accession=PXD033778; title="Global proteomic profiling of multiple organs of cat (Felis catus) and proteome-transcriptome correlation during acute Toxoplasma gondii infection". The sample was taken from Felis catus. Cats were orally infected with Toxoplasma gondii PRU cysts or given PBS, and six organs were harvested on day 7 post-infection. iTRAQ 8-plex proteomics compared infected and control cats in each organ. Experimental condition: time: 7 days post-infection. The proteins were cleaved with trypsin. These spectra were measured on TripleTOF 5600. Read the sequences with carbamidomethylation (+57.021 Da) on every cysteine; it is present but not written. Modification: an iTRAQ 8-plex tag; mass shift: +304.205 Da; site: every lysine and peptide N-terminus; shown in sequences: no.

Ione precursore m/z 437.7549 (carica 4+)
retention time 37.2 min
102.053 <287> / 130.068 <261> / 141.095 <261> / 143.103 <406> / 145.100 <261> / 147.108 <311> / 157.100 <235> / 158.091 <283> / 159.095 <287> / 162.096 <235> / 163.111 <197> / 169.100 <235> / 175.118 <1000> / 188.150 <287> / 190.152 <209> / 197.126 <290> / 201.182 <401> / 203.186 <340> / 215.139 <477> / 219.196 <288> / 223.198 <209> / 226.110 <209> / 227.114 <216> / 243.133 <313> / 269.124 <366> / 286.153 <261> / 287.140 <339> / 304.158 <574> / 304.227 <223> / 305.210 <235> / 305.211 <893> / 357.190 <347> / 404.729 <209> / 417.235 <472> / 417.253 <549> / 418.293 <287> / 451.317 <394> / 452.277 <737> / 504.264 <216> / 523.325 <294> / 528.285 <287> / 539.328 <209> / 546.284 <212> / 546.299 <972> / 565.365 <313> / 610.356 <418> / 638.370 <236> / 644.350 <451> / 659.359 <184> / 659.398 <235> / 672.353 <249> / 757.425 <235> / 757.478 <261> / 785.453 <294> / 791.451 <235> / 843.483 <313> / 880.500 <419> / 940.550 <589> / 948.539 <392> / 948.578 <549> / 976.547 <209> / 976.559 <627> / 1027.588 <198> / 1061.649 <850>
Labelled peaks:
- 175.118: y1
- 305.211: intact tag
- 452.277: b1
- 940.550: y8
- 304.158: y2
- 417.253: y3
- 287.140: y2-NH3
- 843.483: y7
- 523.325: b2
- 102.053: imm(E)
- 528.285: y4-H2O
- 158.091: y1-NH3
- 286.153: y2-H2O
- 546.284: y4
- 404.729: b4(2+)
- 976.547: b6
- 659.359: y5
Best hit: FAERPALLELER
Match confidence: 0.99
Other possibilities: none in contention
Molecular formula: C72[13C]7H130N21[15N]O22
Theoretical neutral mass: 1746.9935 Da
Precursor mass error: -1.7 ppm
Bonds covered: 10 of 11
Protein match: Protein phosphatase 1 regulatory subunit (PPP1R12C, A0ABI8AR77)
Residues: 806-817
Observed mass: 1746.990 Da
Order not shown by the fragments: E3-R4